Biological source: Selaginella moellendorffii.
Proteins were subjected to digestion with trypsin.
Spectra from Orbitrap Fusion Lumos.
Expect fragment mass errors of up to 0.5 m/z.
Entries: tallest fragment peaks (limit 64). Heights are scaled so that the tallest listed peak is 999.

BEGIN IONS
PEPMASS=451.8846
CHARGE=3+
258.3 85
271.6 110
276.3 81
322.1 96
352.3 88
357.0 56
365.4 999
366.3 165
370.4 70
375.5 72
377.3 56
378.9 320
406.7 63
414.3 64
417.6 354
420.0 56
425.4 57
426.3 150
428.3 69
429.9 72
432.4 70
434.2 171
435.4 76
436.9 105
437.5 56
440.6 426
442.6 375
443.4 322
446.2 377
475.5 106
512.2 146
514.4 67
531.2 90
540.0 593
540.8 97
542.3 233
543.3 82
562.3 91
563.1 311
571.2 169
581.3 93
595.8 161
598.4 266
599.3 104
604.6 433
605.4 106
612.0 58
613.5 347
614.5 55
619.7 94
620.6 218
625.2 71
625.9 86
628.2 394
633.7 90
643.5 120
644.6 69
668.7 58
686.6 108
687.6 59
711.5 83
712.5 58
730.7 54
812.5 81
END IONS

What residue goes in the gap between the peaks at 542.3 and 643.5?
The spacing of 101.2 matches threonine (T), whose residue mass is 101.0.

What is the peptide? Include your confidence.
NDRPDLTHEEK (99%)

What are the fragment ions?
258.3 is y2-H2O; 276.3 is y2; 322.1 is y5++; 378.9 is y6++; 406.7 is b7++; 446.2 is prec-H2O+++; 475.5 is b8++; 540.0 is b9++; 542.3 is y4; 543.3 is y4 isotope; 563.1 is y9++; 598.4 is b5; 599.3 is b5 isotope; 604.6 is b10++; 620.6 is y10++; 643.5 is y5; 711.5 is b6; 812.5 is b7

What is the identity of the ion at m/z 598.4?
For m/z 598.4, the assignment is b5: the first 5 residues (NDRPD), charge 1+.

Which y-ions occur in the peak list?
y2, y4, y5, y6, y9 and y10.